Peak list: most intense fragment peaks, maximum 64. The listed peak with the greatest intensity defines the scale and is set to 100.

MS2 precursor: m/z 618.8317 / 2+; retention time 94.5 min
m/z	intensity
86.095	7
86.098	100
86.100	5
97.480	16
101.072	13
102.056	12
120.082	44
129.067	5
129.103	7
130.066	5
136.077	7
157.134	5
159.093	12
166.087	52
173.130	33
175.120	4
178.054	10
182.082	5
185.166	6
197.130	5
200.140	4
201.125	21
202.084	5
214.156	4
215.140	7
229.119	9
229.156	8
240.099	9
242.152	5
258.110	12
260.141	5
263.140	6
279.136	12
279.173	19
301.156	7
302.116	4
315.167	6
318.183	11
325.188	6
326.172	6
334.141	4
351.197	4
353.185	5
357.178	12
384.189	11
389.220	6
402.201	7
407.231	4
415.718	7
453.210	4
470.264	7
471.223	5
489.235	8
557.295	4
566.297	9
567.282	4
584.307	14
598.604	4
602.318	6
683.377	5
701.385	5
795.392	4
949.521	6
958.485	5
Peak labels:
- y1, 166.087
- y2, 279.173
- y3, 407.231
- b2, 201.125
- b3, 315.167
- b4, 402.201
- b5, 489.235
- b6, 602.318
- b7, 701.385
- b9, 958.485
- y3-H2O, 389.220
- b4-H2O, 384.189
- b5-H2O, 471.223
- b6-H2O, 584.307
- b7-H2O, 683.377
- a2, 173.130
- internal NS, 202.084
- internal QL-CO, 214.156
- internal VE, 229.119
- internal EQ-H2O, 240.099
- internal QL, 242.152
- internal EQ, 258.110
- internal VEQ, 357.178
- internal IVEQ, 470.264
- imm. L/I, 86.098
- imm. Q, 101.072
- imm. E, 102.056
- imm. F, 120.082
Putative peptide: SINSSIVEQLF, confident
Modified residues: none | Matched intensity: 66% | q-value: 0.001 | Precursor neutral mass: 1235.649 Da | Residues whose order the peaks leave open: S1-I2

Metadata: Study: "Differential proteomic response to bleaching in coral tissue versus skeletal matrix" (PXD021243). Sample conditions: organism: Montipora capitata; material: skeletal matrix; treatment: non-bleached. Enzyme: trypsin. Mass spectrometer: Q Exactive. Fragmentation method: HCD.